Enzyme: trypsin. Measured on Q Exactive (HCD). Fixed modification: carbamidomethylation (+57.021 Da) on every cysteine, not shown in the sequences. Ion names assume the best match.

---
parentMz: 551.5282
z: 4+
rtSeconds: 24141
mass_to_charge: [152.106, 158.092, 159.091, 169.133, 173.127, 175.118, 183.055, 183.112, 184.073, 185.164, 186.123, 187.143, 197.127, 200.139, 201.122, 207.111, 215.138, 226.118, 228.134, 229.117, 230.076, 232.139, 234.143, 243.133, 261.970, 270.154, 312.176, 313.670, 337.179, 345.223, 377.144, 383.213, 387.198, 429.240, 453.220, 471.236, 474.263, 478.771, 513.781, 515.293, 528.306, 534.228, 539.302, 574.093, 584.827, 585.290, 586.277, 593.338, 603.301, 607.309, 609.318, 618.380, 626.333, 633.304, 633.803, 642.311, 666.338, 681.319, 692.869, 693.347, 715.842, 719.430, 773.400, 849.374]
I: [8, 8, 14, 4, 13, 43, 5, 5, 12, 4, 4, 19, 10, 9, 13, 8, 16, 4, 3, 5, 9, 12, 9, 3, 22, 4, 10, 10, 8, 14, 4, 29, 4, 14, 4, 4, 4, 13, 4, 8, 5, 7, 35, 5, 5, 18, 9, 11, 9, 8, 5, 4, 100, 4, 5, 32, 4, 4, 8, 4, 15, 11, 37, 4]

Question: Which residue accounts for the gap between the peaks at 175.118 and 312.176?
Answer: Delta = 137.058; match: histidine (H) (residue mass 137.059).

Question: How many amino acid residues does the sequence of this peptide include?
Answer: Number of residues: 20.

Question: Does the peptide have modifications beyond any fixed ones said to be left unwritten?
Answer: No, there is none to report.

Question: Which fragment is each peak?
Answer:
175.118 y1+ +R
312.176 y2+ +H
383.213 y3+ +A
539.302 y5+ +GV
270.154 y5++
626.333 y6+ +S
313.670 y6++
773.400 y7+ +F
215.138 b2+ +LT
471.236 b9++
585.290 b11++ +ID
642.311 b12++ +N
715.842 b13++ +F
158.092 y1-NH3+
197.127 b2-H2O+
633.304 b12-H2O++
633.803 b12-NH3++
187.143 a2+
173.127 int(SI-CO)
183.112 int(SI-H2O)
186.123 int(GK)
201.122 int(SI)
228.134 int(GVA)
229.117 int(ID)
230.076 int(DN)
377.144 int(DNF)

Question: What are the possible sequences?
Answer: LTGKHETSSIDNFFSGVAHR - 99%

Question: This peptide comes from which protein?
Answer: Glutamine synthetase (TRIADDRAFT_49883, B3RP27, Trichoplax adhaerens), residues 282 to 301.

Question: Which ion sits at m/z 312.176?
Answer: m/z 312.176 is identified as y2+, representing the last 2 residues (HR), charge 1+.

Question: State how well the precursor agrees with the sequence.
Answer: m/z calculated: 551.5277. Resulting error: +0.9 ppm.